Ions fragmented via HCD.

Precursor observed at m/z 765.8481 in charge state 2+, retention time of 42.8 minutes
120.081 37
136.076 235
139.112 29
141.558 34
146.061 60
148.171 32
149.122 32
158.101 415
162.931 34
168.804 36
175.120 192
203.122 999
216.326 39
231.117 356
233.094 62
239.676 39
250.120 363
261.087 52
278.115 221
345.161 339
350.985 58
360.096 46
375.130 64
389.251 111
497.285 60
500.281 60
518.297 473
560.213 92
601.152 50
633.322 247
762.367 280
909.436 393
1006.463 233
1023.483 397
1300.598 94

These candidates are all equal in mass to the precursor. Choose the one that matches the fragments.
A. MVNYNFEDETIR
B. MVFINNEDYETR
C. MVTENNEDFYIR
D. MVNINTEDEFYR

A; MVNYNFEDETIR. Totals of matched b and y ions: 10 for A, 3 for B, 3 for C and 4 for D.

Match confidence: 99%
Ions assigned: 203.12 is a2; 518.30 is y4; 1023.48 is y8; 909.44 is y7; 250.12 is internal NY-CO; 231.12 is b2; 345.16 is b3; 762.37 is y6; 633.32 is y5; 136.08 is Imm-Y; 1006.46 is y8-NH3; 278.12 is internal NY; 175.12 is y1; 389.25 is y3; 1300.60 is y10; 500.28 is y4-H2O; 120.08 is Imm-F